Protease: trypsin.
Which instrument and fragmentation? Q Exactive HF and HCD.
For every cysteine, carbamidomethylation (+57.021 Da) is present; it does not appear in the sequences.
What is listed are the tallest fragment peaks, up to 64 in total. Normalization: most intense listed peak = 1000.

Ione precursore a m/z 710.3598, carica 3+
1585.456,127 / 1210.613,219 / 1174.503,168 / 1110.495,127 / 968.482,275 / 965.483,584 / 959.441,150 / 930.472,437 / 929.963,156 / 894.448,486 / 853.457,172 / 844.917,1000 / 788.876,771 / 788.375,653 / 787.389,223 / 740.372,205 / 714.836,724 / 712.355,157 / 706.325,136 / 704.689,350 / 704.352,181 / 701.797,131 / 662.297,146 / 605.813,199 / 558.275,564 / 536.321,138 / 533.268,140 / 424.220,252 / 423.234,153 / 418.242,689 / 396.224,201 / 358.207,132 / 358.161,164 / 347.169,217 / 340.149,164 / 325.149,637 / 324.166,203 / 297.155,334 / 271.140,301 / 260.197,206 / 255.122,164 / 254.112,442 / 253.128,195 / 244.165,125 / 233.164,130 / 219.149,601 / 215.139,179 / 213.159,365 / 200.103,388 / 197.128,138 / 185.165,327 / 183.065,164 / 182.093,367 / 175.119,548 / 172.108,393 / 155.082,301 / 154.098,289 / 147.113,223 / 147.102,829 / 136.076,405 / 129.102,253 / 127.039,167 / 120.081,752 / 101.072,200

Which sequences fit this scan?
QAAAVIFPTDRPAEEDAATR (99%)

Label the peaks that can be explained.
- y1+, 175.119
- y4+, 418.242
- y5+, 533.268
- y9+, 959.441
- y10++, 558.275
- y13++, 714.836
- y14++, 788.375
- y15++, 844.917
- y16++, 894.448
- y17++, 929.963
- y18++, 965.483
- b2+, 200.103
- b3+, 271.140
- y13-NH3++, 706.325
- b2-H2O+, 182.093
- b3-H2O+, 253.128
- b3-NH3+, 254.112
- b4-H2O+, 324.166
- b4-NH3+, 325.149
- b5-H2O+, 423.234
- b5-NH3+, 424.220
- b6-H2O+, 536.321
- a1+, 101.072
- a2+, 172.108
- prec-H2O+++, 704.352
- prec-NH3+++, 704.689
- int. VI-CO, 185.165
- int. VI, 213.159
- Imm-F, 120.081
- y14++ iso1, 788.876